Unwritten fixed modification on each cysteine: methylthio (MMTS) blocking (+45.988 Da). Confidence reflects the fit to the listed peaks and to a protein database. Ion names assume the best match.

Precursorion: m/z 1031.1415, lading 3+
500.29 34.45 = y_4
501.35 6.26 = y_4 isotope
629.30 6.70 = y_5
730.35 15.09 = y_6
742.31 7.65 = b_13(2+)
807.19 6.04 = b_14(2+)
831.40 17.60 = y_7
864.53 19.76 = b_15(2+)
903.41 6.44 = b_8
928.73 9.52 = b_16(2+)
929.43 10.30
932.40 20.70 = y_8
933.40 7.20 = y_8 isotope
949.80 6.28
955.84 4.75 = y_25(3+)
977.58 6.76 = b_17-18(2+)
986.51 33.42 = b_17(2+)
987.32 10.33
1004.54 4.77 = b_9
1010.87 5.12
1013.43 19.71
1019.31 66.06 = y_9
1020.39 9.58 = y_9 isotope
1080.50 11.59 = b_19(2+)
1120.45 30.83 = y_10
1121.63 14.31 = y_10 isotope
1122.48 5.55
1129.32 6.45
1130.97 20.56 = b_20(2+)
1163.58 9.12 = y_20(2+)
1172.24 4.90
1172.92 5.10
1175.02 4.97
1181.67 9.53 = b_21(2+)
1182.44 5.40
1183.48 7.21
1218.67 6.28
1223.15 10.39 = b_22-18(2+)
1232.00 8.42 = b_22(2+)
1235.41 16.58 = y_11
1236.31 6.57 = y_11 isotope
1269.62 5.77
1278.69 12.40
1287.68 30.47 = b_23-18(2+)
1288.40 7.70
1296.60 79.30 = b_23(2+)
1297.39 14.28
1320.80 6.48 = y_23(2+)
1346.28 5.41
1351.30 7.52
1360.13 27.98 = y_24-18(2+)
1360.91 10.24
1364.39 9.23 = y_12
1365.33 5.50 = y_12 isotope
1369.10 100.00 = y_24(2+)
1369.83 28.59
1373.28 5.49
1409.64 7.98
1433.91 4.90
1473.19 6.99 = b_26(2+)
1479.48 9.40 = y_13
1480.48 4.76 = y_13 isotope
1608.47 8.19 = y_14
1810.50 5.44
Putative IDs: {"LLKPGEQHTNYSDEDEDTSTTTEPQQK": "high"}
PTMs: none
Elemental formula: C128H199N35O54
Calculated monoisotopic mass: 3090.3902 Da
Mass error: +4.0 ppm
Share of listed intensity explained: 77%
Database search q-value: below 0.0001
Source protein: Cytochrome b5 heme-binding domain-containing protein (BEMITA_LOCUS3087, A0A9P0A3G2)
Protein positions: 152-178
Organism: Bemisia tabaci
Neutral mass: 3090.403 Da

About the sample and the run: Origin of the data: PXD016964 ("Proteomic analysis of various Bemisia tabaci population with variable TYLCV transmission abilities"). Source species: Bemisia tabaci. Sample details: material: whole adult insects; medium: cotton seedlings. Enzyme used for proteolysis: trypsin. Measurements were performed with LTQ Orbitrap Velos as the instrument. MS2 resolution: low (0.5 m/z tolerance).